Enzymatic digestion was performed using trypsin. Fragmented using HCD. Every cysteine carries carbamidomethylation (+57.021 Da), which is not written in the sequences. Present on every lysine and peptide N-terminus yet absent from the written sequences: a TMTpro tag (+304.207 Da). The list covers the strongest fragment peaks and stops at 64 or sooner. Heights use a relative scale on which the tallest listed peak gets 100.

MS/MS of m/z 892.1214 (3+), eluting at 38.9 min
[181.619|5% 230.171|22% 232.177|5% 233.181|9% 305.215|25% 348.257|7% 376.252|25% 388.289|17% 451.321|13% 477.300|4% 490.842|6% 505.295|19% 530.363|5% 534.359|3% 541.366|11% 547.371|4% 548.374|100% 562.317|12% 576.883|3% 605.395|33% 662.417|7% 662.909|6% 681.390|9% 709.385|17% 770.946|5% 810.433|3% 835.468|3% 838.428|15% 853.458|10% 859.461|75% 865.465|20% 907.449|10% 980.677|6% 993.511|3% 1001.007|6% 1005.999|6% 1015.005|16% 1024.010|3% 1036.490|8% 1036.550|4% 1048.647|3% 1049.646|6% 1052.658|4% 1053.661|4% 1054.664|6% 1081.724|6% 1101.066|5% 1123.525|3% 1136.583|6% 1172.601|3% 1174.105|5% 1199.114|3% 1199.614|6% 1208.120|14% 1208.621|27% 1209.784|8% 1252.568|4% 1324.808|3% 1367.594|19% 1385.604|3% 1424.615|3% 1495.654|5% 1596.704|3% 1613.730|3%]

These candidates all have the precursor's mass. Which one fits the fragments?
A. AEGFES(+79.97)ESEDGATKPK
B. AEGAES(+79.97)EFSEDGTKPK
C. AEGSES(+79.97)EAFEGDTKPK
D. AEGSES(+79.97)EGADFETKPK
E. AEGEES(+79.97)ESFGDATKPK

AEGFES(+79.97)ESEDGATKPK, labeled A.

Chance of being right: 0.98
Peak identities: 548.374 [y2] | 859.461 [precursor-H3PO4 3+] | 605.395 [y6 2+] | 305.215 [tag ion] | 376.252 [b1] | 505.295 [b2] | 1367.594 [b10-H3PO4] | 709.385 [b4] | 1015.005 [b14-H3PO4 2+] | 838.428 [b5] | 451.321 [y1] | 562.317 [b3] | 541.366 [y4 2+] | 907.449 [b6-H3PO4] | 681.390 [a4] | 1036.490 [b7-H3PO4] | 1209.784 [y6] | 348.257 [a1] | 662.417 [int(GATK)] | 980.677 [y3] | 490.842 [y3 2+] | 662.909 [y7 2+] | 1081.724 [y4] | 530.363 [y2-H2O] | 770.946 [y9 2+] | 1495.654 [b12-H3PO4] | 1101.066 [y15-H3PO4 2+] | 1252.568 [b9-H3PO4] | 1036.550 [y14-H3PO4 2+] | 477.300 [a2] | 1123.525 [b8-H3PO4] | 835.468 [y10 2+] | 1596.704 [b13-H3PO4] | 576.883 [y5 2+] | 1424.615 [b11-H3PO4] | 534.359 [int(TK)] | 810.433 [a5] | 1324.808 [y7]